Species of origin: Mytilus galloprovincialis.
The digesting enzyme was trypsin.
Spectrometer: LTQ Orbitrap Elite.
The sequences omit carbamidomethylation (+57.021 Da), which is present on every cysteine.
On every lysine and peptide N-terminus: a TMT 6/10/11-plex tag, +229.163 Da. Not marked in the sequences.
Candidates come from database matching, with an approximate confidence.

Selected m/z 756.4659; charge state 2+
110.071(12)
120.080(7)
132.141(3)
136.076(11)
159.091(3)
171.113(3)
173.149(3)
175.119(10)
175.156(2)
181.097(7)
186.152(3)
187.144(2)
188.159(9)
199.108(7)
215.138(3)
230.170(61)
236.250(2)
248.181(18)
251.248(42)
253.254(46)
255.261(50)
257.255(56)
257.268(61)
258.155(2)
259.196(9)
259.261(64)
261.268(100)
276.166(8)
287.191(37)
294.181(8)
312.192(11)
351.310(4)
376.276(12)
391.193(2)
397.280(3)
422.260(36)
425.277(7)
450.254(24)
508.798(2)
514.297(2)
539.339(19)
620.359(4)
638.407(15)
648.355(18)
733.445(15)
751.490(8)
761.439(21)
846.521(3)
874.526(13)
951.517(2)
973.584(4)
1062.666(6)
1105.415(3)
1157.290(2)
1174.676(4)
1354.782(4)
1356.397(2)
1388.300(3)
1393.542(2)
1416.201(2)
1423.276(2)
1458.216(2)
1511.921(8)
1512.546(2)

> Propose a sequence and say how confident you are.
GYPTLIVYK (0.99)

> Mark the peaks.
230.17 intact tag, 287.19 b1, 422.26 a2, 450.25 b2, 761.44 b5, 539.34 y2, 648.36 b4, 638.41 y3, 733.45 a5, 874.53 b6, 376.28 y1, 136.08 Y immonium, 312.19 PTL internal, 259.20 a1, 1511.92 precursor, 294.18 PTL-H2O internal, 751.49 y4, 425.28 PTLI internal, 1062.67 y7, 973.58 b7, 620.36 a4